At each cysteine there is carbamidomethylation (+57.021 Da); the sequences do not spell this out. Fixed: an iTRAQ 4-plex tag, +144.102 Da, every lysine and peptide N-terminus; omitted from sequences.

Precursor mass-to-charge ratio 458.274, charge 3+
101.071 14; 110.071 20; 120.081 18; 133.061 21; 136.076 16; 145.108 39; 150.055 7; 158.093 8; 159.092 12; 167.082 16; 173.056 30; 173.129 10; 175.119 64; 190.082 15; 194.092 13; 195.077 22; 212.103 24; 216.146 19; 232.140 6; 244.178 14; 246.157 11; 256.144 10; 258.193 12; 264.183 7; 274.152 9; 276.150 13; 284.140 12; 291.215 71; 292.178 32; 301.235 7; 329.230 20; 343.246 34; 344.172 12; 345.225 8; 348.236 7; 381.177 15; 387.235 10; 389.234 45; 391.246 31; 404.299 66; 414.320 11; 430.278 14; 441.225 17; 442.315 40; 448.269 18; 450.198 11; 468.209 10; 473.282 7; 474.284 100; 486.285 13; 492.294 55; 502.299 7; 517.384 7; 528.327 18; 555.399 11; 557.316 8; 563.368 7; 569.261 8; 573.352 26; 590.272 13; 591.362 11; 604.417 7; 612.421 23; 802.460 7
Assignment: MIPPADSLLK
ID confidence: firm
Alternative assignments: -
PTMs: only the fixed ones
Chemical formula: C57[13C]6H109N13[15N]2O16S
Matched intensity: 21%
Bonds covered: 7 of 9
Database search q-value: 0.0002
From protein: Axonemal dynein light intermediate polypeptide 1 (Dnali1, Q8BVN8)
Position in protein: 1-10
Order not shown by the fragments: P4-D6
Matched peaks: y1 (291.22) | y2 (404.30) | y3 (517.38) | y4 (604.42) | b1 (276.15) | b2 (389.23) | b3 (486.29) | whole tag (145.11)

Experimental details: This sample is of Mus musculus origin. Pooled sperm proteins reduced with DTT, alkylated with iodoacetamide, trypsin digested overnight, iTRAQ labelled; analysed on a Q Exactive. Conditions of this sample: material: sperm; itraq mix: Cmtm4 knockout and wild type. Proteins were digested with trypsin. MS/MS acquired on Q Exactive.